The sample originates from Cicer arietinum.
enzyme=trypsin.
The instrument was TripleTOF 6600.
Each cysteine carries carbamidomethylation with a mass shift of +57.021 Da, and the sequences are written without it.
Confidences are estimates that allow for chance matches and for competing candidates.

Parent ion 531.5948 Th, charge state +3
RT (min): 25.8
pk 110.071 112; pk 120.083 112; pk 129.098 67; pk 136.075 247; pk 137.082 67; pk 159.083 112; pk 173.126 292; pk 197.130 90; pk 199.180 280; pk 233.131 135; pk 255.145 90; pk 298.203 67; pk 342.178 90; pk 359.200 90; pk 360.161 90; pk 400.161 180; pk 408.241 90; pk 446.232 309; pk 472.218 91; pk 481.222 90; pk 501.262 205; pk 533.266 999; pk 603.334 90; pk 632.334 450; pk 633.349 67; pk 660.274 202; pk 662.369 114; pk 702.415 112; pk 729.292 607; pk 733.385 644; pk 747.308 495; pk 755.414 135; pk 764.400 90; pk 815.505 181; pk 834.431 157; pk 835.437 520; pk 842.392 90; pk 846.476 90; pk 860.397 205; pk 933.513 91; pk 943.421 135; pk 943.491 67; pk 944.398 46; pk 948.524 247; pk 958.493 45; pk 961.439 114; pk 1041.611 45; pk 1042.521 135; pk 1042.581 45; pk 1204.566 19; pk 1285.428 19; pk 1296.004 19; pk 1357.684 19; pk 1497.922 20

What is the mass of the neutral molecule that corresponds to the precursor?
M = (m/z − 1.00728) × 3 = 1591.763 Da.

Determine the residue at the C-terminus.
Arginine, symbol R.

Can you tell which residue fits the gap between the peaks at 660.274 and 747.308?
The distance between the peaks is 87.034, which fits the residue mass of serine (S), 87.032.

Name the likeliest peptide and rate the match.
HFDPYSITVSSSPR, probability 0.99

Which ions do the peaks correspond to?
533.266 -> y5; 733.385 -> y7; 729.292 -> b6-H2O; 747.308 -> b6; 632.334 -> y6; 446.232 -> y4; 136.075 -> imm(Y); 860.397 -> b7; 660.274 -> b5; 400.161 -> b3; 943.421 -> b8-H2O; 961.439 -> b8; 110.071 -> imm(H); 120.083 -> imm(F); 933.513 -> y9; 472.218 -> b8-H2O++; 255.145 -> y2-NH3; 342.178 -> y3-NH3; 359.200 -> y3; 481.222 -> b8++; 842.392 -> b7-H2O; 846.476 -> y8

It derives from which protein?
Uncharacterized acetyltransferase At3g50280-like (LOC101513395, A0A3Q7XS26), residues 359 to 372.